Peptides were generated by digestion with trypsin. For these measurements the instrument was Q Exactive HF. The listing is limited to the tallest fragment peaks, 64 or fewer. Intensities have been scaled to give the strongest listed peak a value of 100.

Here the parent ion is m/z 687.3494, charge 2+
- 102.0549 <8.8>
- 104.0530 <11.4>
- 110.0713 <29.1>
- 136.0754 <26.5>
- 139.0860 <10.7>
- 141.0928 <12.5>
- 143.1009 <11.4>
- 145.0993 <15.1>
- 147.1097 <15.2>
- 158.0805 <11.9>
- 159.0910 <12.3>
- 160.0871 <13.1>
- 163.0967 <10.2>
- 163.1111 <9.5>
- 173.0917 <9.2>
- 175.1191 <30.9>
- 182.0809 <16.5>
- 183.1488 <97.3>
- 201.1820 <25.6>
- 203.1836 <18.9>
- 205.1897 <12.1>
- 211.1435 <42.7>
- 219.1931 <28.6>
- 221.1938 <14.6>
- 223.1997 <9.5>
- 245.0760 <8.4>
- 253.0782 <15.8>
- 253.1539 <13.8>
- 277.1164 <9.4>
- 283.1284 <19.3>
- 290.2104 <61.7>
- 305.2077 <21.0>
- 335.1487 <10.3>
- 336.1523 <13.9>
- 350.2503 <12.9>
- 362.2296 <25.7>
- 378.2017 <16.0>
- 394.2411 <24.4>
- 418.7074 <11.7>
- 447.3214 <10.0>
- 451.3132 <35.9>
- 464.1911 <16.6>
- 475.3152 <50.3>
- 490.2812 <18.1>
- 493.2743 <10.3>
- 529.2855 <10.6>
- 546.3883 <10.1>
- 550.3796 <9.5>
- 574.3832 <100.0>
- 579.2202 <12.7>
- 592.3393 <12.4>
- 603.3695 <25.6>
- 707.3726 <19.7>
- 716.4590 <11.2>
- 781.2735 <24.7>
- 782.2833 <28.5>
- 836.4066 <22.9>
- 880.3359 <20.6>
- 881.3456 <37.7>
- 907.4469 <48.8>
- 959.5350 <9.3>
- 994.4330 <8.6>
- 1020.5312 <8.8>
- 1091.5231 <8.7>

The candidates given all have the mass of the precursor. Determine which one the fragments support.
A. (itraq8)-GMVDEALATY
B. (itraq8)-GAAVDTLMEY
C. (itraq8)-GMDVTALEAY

A
b and y ions matched in the spectrum: 9 for A, 3 for B and 4 for C.

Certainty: 99%
Interpreted peaks: imm E (102.05), imm M (104.05), imm Y (136.08), y1 (182.08), y2 (283.13), y3-H2O (336.15), b1 (362.23), b2 (493.27), b3 (592.34), b4 (707.37), b5 (836.41), b6 (907.45), b7 (1020.53)